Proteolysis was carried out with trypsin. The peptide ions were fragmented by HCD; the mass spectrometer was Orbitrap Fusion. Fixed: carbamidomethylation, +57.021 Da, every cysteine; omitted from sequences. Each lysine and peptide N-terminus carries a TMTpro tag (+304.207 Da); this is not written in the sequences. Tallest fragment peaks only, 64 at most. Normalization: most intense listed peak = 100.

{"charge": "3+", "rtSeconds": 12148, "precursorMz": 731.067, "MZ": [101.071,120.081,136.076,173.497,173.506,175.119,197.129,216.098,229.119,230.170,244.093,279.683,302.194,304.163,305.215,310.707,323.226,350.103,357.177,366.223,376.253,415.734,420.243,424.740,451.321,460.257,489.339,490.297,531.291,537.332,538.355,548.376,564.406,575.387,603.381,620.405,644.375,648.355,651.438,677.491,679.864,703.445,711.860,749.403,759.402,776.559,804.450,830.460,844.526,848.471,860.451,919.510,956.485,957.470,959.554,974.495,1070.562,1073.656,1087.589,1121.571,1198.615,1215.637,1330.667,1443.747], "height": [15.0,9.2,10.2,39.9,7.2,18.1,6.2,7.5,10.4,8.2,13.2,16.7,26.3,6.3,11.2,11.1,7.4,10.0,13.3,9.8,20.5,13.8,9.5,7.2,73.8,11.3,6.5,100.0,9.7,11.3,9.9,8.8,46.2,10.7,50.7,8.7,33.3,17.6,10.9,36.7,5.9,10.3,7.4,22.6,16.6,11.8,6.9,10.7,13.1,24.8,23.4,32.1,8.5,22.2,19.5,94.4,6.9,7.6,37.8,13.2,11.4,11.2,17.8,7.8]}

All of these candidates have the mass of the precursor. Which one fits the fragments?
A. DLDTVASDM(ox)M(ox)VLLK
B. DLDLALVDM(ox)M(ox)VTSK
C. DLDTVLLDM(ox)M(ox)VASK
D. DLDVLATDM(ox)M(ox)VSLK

A, i.e. DLDTVASDM(ox)M(ox)VLLK. Per candidate, the matched b and y ions number 10 for A, 4 for B, 6 for C and 5 for D.

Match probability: 0.99
Identified fragments:
ion	m/z
y1	451.321
y2	564.406
y3	677.491
y4	776.559
b1	420.243
b3	648.355
b4	749.403
b5	848.471
b6	919.510
b8	1121.571
b5-H2O	830.460
int SDM(ox)	350.103
cleaved tag	305.215